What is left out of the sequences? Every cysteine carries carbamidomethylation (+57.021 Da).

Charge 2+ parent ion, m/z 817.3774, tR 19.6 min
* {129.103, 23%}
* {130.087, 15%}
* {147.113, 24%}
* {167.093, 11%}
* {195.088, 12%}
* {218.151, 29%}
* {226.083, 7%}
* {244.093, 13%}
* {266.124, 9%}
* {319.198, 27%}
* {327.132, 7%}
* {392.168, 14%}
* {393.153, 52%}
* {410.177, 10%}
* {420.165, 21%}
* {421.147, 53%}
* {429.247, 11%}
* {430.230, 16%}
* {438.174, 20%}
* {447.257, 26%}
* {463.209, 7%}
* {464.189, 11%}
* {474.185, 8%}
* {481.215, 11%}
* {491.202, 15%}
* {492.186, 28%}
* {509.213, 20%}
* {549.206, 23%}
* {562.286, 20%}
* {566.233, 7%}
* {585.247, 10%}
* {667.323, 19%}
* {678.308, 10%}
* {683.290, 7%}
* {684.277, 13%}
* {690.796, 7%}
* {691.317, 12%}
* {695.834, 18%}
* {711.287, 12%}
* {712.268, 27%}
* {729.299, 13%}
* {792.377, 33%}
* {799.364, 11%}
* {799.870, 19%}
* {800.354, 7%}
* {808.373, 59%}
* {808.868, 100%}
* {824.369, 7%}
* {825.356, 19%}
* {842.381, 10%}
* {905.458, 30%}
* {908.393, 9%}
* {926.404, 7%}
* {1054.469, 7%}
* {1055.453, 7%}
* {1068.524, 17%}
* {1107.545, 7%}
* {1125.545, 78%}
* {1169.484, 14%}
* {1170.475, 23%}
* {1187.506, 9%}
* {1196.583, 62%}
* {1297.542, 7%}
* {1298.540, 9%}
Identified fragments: y1 at 147.11; y2 at 218.15; y3 at 319.20; y4 at 447.26; y5 at 562.29; y7 at 792.38; y8 at 905.46; y9 at 1068.52; y10 at 1125.55; y11 at 1196.58; y12^2+ at 667.32; y13^2+ at 695.83; b2 at 244.09; b4 at 438.17; b5 at 509.21; b6 at 566.23; b7 at 729.30; b8 at 842.38; b11 at 1187.51; y1-H2O at 129.10; y1-NH3 at 130.09; y4-H2O at 429.25; y4-NH3 at 430.23; y10-H2O at 1107.55; b2-H2O at 226.08; b4-H2O at 420.17; b4-NH3 at 421.15; b5-H2O at 491.20; b5-NH3 at 492.19; b6-NH3 at 549.21; b7-H2O at 711.29; b7-NH3 at 712.27; b8-H2O at 824.37; b8-NH3 at 825.36; b9-NH3 at 926.40; b9-H2O^2+ at 463.21; b10-H2O at 1054.47; b10-NH3 at 1055.45; b11-H2O at 1169.48; b11-NH3 at 1170.48; b11-H2O^2+ at 585.25; b12-H2O at 1297.54; b12-NH3 at 1298.54; a4 at 410.18; a5 at 481.22; precursor-H2O^2+ at 808.37; precursor-NH3^2+ at 808.87; internal-GH-CO at 167.09; internal-GH at 195.09; internal-GHA at 266.12; internal-TEDQ at 474.19
Candidate: QDGHAGYLTEDQTAK
Confidence in the match: 99%
Other possibilities: none close
Theoretical neutral mass: 1632.7380 Da | Error: +1.4 ppm | Explained intensity: 86% | Bonds covered: 12 of 14 | Organism: Gibberella zeae | Order not fixed by the main ion series: Q1-D2, T9-E10

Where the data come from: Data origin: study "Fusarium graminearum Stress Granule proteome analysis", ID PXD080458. The material is from Fusarium graminearum. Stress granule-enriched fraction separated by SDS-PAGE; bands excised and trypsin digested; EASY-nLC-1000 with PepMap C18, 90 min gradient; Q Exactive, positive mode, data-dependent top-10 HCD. Sample details: extract: stress granule-enriched fraction. Cleavage enzyme: trypsin. The experiment used Q Exactive as its mass spectrometer.